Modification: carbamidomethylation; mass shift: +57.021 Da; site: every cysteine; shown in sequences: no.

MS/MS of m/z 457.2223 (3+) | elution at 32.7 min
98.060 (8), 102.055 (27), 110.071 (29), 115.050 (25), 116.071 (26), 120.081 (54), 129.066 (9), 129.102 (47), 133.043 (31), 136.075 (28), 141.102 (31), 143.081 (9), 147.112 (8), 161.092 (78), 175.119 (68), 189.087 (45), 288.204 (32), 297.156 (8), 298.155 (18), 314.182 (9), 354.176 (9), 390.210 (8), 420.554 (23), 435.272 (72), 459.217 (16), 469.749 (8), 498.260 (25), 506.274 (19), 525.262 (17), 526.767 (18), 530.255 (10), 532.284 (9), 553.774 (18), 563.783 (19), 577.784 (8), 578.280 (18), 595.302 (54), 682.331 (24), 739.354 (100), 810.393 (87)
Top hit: TSEK[+114.0429]AGSCFIR
Posterior probability: 0.99
Alternatives: none
Modifications: a diglycine remnant of ubiquitin on K4; Formula: C56H92N18O20S; Calculated monoisotopic mass: 1368.6456 Da; Explained intensity: 67%; Protein match: Probable phospholipid-transporting ATPase IIB (Atp9b, P98195); Taxon: Mus musculus; Order taken from the database: T1-S2
Explained peaks: 102.055 = Imm-E, 120.081 = Imm-F, 129.066 = AG internal, 133.043 = Imm-C(cam), 161.092 = a2, 175.119 = y1, 189.087 = b2, 288.204 = y2, 298.155 = y4 2+, 314.182 = K[+114.0429]A internal, 435.272 = y3, 459.217 = SEK[+114.0429] internal, 526.767 = y8 2+, 530.255 = SEK[+114.0429]A internal, 578.280 = y4-NH3, 595.302 = y4, 682.331 = y5, 739.354 = y6, 810.393 = y7

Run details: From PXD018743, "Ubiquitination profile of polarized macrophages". Taxonomy: Mus musculus. Sample details: material: macrophages; treatment: lipopolysaccharide; extract: K-ε-GG ubiquitin remnant peptide enrichment. enzyme=trypsin. Mass spectrometer Q Exactive, fragmentation HCD.